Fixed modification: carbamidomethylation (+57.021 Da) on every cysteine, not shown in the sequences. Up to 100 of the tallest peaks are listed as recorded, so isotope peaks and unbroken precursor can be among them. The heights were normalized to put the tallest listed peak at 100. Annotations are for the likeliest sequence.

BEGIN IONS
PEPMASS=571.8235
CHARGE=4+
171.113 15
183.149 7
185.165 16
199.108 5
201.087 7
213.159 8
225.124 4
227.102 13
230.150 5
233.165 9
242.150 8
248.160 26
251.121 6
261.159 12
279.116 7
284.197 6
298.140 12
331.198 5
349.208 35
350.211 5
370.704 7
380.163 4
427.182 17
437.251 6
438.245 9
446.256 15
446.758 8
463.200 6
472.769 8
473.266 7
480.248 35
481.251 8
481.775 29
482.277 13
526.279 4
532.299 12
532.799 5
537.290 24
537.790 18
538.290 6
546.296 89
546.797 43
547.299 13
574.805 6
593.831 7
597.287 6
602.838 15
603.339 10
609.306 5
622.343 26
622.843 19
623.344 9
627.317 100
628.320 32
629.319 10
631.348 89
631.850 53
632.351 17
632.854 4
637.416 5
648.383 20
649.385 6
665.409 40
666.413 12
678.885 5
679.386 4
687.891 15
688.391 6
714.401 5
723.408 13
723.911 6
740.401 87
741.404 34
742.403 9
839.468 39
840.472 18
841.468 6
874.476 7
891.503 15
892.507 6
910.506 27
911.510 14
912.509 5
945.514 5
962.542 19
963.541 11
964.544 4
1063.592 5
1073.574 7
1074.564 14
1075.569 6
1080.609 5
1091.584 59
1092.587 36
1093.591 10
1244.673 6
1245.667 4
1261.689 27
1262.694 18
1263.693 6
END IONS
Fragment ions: 171.113 is internal GL, 185.165 is internal VI-CO, 199.108 is internal PE-CO, 201.087 is internal EA, 213.159 is internal VI, 227.102 is internal PE, 230.150 is y2-H2O, 233.165 is internal IF-CO, 242.150 is internal GLA, 248.160 is y2, 251.121 is internal FM-CO, 261.159 is internal IF, 279.116 is internal FM, 284.197 is internal IGL, 298.140 is internal PEA, 331.198 is y3-H2O, 349.208 is y3, 350.211 is y3 isotope, 370.704 is y6(2+), 380.163 is internal FMT, 427.182 is internal PEAE, 437.251 is b8-H2O(2+), 438.245 is b4-NH3, 446.256 is b8(2+), 446.758 is b8(2+) isotope, 472.769 is b9-H2O(2+), 480.248 is y4, 481.251 is y4 isotope, 481.775 is b9(2+), 482.277 is b9(2+) isotope, 532.299 is y10-NH3(2+), 532.799 is y10-NH3(2+) isotope, 537.290 is b10-H2O(2+), 537.790 is b10-H2O(2+) isotope, 538.290 is b10-H2O(2+) 2nd isotope, 546.296 is b10(2+), 546.797 is b10(2+) isotope, 547.299 is b10(2+) 2nd isotope, 593.831 is b11-H2O(2+), 597.287 is internal PEAEIG, 602.838 is b11(2+), 603.339 is b11(2+) isotope, 609.306 is y5-H2O, 622.343 is b12-H2O(2+), 622.843 is b12-H2O(2+) isotope, 623.344 is b12-H2O(2+) 2nd isotope, 627.317 is y5, 628.320 is y5 isotope, 629.319 is y5 2nd isotope, 631.348 is b12(2+), 631.850 is b12(2+) isotope, 632.351 is b12(2+) 2nd isotope, 632.854 is b12(2+) 3rd isotope, 637.416 is a6, 648.383 is b6-NH3, 649.385 is b6-NH3 isotope, 665.409 is b6, 666.413 is b6 isotope, 678.885 is b13-H2O(2+), 679.386 is b13-H2O(2+) isotope, 687.891 is b13(2+), 688.391 is b13(2+) isotope, 714.401 is b14-H2O(2+), 723.408 is b14(2+), 723.911 is b14(2+) isotope, 740.401 is y6, 741.404 is y6 isotope, 742.403 is y6 2nd isotope, 839.468 is y7, 840.472 is y7 isotope, 841.468 is y7 2nd isotope, 874.476 is b8-NH3, 891.503 is b8, 892.507 is b8 isotope, 910.506 is y8, 911.510 is y8 isotope, 912.509 is y8 2nd isotope, 945.514 is b9-NH3, 962.542 is b9, 963.541 is b9 isotope, 964.544 is b9 2nd isotope, 1063.592 is y10-NH3, 1073.574 is b10-H2O, 1074.564 is b10-NH3, 1075.569 is b10-NH3 isotope, 1080.609 is y10, 1091.584 is b10, 1092.587 is b10 isotope, 1093.591 is b10 2nd isotope, 1244.673 is b12-NH3, 1245.667 is b12-NH3 isotope, 1261.689 is b12, 1262.694 is b12 isotope, 1263.693 is b12 2nd isotope
Shortlist:
  QGLRPIPEAEIGLAVIFMTTK (prob. 99%)
Formula: C104H174N26O29S | Calculated monoisotopic mass: 2283.2661 Da | Mass error: -0.5 ppm | Explained intensity: 98% | Bonds covered: 13 of 20 | From protein: Nibrin (NBN, O60934) | Residues: 300-320 | Species: Homo sapiens | Neutral mass: 2283.265 Da | Order taken from the database: Q1-I6, P7-E8, T20-K21

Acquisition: Species of origin: Homo sapiens. The sample: material: purified recombinant MRN complex with ATM and DNA; strain: Expi293F (expression host); treatment: BS3 crosslinking with 80 bp dsDNA, ATP and ATM; extract: in-gel trypsin digest. The digesting enzyme was trypsin. Source instrument: Orbitrap Exploris 480. Note that fragments of known charge are reported as if singly charged.